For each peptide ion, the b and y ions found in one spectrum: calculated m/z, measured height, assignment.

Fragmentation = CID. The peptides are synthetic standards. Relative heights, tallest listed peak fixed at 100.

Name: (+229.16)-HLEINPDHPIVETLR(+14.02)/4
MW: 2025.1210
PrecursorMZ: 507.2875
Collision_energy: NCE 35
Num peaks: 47
184.118 2 b1 2+
189.135 2 y1
240.660 4 b2 2+
266.658 2 y4 2+
302.219 2 y2
305.182 42 b3 2+
316.192 1 y5 2+
326.863 1 y8 3+
361.724 31 b4 2+
367.229 29 b1
395.879 13 b8 3+
397.556 6 y10 3+
403.266 6 y3
418.745 44 b5 2+
421.261 64 y7 2+
428.230 4 b9 3+
435.570 5 y11 3+
465.924 18 b10 3+
467.271 4 b6 2+
473.265 8 y12 3+
480.313 22 b2
489.790 24 y8 2+
498.947 25 b11 3+
516.279 1 y13 3+
524.785 8 b7 2+
532.309 14 y4
541.961 2 b12 3+
547.304 6 y9 2+
553.974 4 y14 3+
575.644 5 b13 3+
593.314 47 b8 2+
595.830 100 y10 2+
609.356 39 b3
613.339 1 b14 3+
631.377 39 y5
652.852 66 y11 2+
698.383 1 b10 2+
709.394 51 y12 2+
722.440 9 b4
744.461 5 y6
747.917 1 b11 2+
773.915 9 y13 2+
812.438 1 b12 2+
836.483 9 b5
841.514 17 y7
978.573 2 y8
1048.562 5 b7

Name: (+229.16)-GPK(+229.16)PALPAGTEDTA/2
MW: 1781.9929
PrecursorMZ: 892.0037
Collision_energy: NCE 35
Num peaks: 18
560.368 3 b7 2+
595.887 15 b8 2+
624.397 6 b9 2+
674.921 12 b10 2+
739.443 23 b11 2+
741.502 18 b3
748.912 1 y13 2+
761.331 33 y8
796.956 100 b12 2+
838.555 6 b4
847.480 28 b13 2+
874.415 10 y9
909.592 11 b5
1022.676 53 b6
1042.505 6 y11
1190.766 5 b8
1247.788 2 b9
1496.816 1 y13

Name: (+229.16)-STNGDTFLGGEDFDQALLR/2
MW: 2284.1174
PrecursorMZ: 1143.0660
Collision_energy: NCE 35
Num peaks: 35
401.287 1 y3
418.250 5 b2
472.324 4 y4
532.293 11 b3
582.288 13 y10 2+
589.314 4 b4
600.383 84 y5
610.799 2 y11 2+
704.341 100 b5
715.410 6 y6
791.399 1 y14 2+
805.389 16 b6
862.478 68 y7
934.445 9 y17 2+
952.457 21 b7
977.505 20 y8
1065.541 36 b8
1106.548 4 y9
1122.563 14 b9
1163.569 12 y10
1179.584 5 b10
1220.591 36 y11
1308.627 13 b11
1333.675 19 y12
1423.654 50 b12
1480.743 11 y13
1570.722 4 b13
1581.791 68 y14
1685.749 47 b14
1696.818 2 y15
1753.839 3 y16
1813.808 3 b15
1867.882 4 y17
1968.930 4 y18
1997.929 2 b17

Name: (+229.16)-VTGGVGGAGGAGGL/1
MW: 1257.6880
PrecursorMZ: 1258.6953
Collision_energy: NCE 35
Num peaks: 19
430.286 16 b2
431.225 11 y6
487.308 20 b3
544.329 40 b4
559.283 2 y8
616.305 38 y9
643.398 61 b5
700.419 34 b6
715.373 10 y10
757.441 46 b7
772.395 7 y11
828.478 51 b8
829.416 100 y12
885.499 25 b9
930.464 8 y13
942.521 48 b10
1013.558 47 b11
1070.579 20 b12
1127.601 22 b13

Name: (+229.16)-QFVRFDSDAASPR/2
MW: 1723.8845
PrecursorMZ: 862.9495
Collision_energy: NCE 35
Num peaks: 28
272.172 3 y2
358.229 3 b1
359.204 1 y3
430.241 2 y4
483.220 6 y9 2+
501.278 92 y5
505.297 4 b2
511.785 4 b6 2+
604.366 5 b3
612.814 8 b8 2+
616.305 1 y6
648.333 4 b9 2+
683.851 6 b10 2+
703.337 54 y7
727.367 6 b11 2+
760.467 5 b4
775.894 6 b12 2+
818.364 7 y8
907.535 2 b5
965.432 7 y9
1022.562 71 b6
1109.594 1 b7
1224.621 100 b8
1295.658 2 b9
1366.695 4 b10
1367.670 2 y12
1453.727 5 b11
1550.780 3 b12

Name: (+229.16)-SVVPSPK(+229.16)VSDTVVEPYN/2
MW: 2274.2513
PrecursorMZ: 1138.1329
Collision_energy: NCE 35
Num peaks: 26
393.177 3 y3
416.271 6 b2
515.339 14 b3
612.392 1 b4
626.905 3 b8 2+
670.421 1 b9 2+
699.424 2 b5
727.935 19 b10 2+
778.458 8 b11 2+
821.404 1 y7
827.993 19 b12 2+
877.527 34 b13 2+
942.048 100 b14 2+
980.035 2 y16 2+
990.575 5 b15 2+
1023.463 2 y9
1072.106 15 b16 2+
1153.734 1 b7
1252.803 3 b8
1339.835 2 b9
1454.862 6 b10
1576.842 1 y12
1654.978 2 b12
1754.046 4 b13
1760.927 5 y14
1883.089 5 b14

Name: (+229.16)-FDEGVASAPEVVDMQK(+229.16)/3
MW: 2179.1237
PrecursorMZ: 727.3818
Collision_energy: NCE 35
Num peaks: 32
318.191 3 y3 2+
375.704 4 y4 2+
376.276 47 y1
377.239 8 b1
425.239 12 y5 2+
474.773 3 y6 2+
492.266 1 b2
504.334 65 y2
587.821 80 y8 2+
621.308 1 b3
623.339 7 y9 2+
635.375 25 y3
666.855 73 y10 2+
678.330 11 b4
702.374 6 y11 2+
750.402 51 y4
751.908 3 y12 2+
777.398 22 b5
780.419 2 y13 2+
848.435 23 b6
849.470 30 y5
902.453 5 y15 2+
935.467 14 b7
948.539 4 y6
1006.504 100 b8
1077.581 1 y7
1174.634 21 y8
1232.600 4 b10
1331.668 4 b11
1332.703 2 y10
1430.736 1 b12
1545.763 1 b13

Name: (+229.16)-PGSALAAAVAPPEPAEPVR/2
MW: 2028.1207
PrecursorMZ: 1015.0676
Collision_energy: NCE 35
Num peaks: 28
371.240 6 y3
384.244 2 b2
471.276 7 b3
542.314 11 b4
571.320 1 y5
655.398 22 b5
668.373 30 y6
726.435 28 b6
797.415 35 y7
823.449 2 y17 2+
851.960 3 y18 2+
868.509 48 b8
894.468 6 y8
967.577 62 b9
991.521 100 y9
1038.615 78 b10
1062.558 41 y10
1135.667 2 b11
1161.626 20 y11
1232.720 18 b12
1303.700 22 y13
1361.763 6 b13
1374.738 15 y14
1487.822 6 y15
1558.859 4 y16
1645.891 2 y17
1658.895 3 b16
1855.016 1 b18

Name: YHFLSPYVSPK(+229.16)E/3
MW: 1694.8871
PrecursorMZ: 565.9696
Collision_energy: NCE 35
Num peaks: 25
301.130 5 b2
301.689 65 y3 2+
345.205 85 y4 2+
373.187 2 b6 2+
394.739 11 y5 2+
448.198 3 b3
454.719 11 b7 2+
476.271 2 y6 2+
504.253 72 b8 2+
505.318 84 y2
524.797 12 y7 2+
547.769 100 b9 2+
561.282 5 b4
596.295 4 b10 2+
602.371 91 y3
624.855 2 y9 2+
648.314 4 b5
689.403 65 y4
698.390 4 y10 2+
745.367 1 b6
774.924 16 b11 2+
788.472 5 y5
908.430 17 b7
1007.499 30 b8
1094.531 19 b9

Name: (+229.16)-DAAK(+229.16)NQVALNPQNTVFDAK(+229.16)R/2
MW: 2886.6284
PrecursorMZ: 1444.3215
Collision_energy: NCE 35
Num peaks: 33
603.414 30 y3
718.441 2 y4
742.435 2 b10 2+
816.457 1 y12 2+
844.529 7 b4
865.509 5 y5
912.012 2 b13 2+
958.572 5 b5
964.578 4 y6
1065.625 4 y7
1085.605 1 b16 2+
1086.631 15 b6
1143.118 2 b17 2+
1178.637 1 b18 2+
1179.668 5 y8
1185.699 22 b7
1201.189 4 y17 2+
1236.708 4 y18 2+
1256.736 16 b8
1272.227 100 y19 2+
1307.727 2 y9
1357.266 17 b19 2+
1369.820 23 b9
1404.780 40 y10
1483.863 37 b10
1518.823 18 y11
1631.907 9 y12
1702.944 11 y13
1708.975 4 b12
1802.012 5 y14
1823.018 1 b13
1924.065 2 b14
1930.071 4 y15